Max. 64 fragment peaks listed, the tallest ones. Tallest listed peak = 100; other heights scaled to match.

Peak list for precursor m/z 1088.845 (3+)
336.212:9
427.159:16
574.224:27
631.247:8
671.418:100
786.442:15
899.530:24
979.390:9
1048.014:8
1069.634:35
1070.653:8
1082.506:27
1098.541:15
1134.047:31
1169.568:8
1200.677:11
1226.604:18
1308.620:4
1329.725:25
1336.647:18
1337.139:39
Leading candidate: NGSGNYGYNAATGEYGDMIEMGILDPAKVTR, good, 90%
Modified residues: none | Calculated mass: 3263.4863 Da | Explained intensity: 78% | Bond coverage: 12 of 30 | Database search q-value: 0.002 | From protein: Chaperonin GroEL (groL, A0A1Q9QW60) | Protein positions: 471-501 | Organism: Pseudomonas putida | Order not shown by the fragments: N1-Y6, G7-Y8, G13-I19, G22-I23, P26-R31
Assigned peaks:
| m/z | ion |
|---|---|
| 336.212 | y6^2+ |
| 671.418 | y6 |
| 786.442 | y7 |
| 899.530 | y8 |
| 1048.014 | y19^2+ |
| 1069.634 | y10 |
| 1098.541 | y20^2+ |
| 1134.047 | y21^2+ |
| 1169.568 | y22^2+ |
| 1200.677 | y11 |
| 1226.604 | y23^2+ |
| 1329.725 | y12 |
| 1336.647 | y25^2+ |
| 1337.139 | y25^2+ isotope |

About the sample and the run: The sample was taken from Pseudomonas putida KT2440. The sample: strain: PaW85 (KT2440 isogenic); material: whole cells; genotype: wild type; medium: M9 glucose + casamino acids; time: mid-log phase. Digestion of the proteins employed trypsin. MS/MS acquired on LTQ Orbitrap XL.